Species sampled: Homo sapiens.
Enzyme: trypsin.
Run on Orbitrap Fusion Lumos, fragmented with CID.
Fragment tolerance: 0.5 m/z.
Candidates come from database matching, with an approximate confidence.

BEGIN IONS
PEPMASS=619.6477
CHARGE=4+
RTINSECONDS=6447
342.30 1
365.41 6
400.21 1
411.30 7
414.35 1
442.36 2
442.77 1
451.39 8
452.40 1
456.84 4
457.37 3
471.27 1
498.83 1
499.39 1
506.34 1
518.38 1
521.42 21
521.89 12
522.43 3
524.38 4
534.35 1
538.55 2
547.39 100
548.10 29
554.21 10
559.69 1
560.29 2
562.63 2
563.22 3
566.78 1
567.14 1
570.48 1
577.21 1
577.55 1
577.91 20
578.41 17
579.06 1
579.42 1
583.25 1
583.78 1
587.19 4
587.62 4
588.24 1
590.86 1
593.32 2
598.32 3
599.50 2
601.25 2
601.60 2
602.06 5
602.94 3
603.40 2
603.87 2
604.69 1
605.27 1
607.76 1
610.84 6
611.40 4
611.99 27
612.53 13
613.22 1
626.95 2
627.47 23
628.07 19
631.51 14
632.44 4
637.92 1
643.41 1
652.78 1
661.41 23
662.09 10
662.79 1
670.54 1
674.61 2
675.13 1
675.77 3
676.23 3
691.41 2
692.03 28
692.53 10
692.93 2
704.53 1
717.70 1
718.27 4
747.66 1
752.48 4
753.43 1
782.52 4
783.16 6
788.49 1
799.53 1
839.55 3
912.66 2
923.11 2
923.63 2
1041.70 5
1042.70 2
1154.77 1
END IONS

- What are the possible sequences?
  (+304.21)-NVIPALELVEPIK(+304.21)K(+304.21) (high)

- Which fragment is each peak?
  y1	451.39
y2(2+)	442.36
y4(2+)	547.39
y5(2+)	611.99
y6(2+)	661.41
y7(2+)	718.27
y11(2+)	923.11
b3	631.51
b7	1041.70
b7(2+)	521.42
b8(2+)	577.91
b9(2+)	627.47
b10(2+)	692.03
y1 13C	452.40
b3 13C	632.44
b7 13C	1042.70

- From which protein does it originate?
  Prosaposin (PSAP, P07602), residues 291 to 304.

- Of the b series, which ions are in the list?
  b3, b7, b8, b9 and b10.

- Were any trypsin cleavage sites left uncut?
  missed=1; after K13.

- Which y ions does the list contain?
  y1, y2, y4, y5, y6, y7 and y11.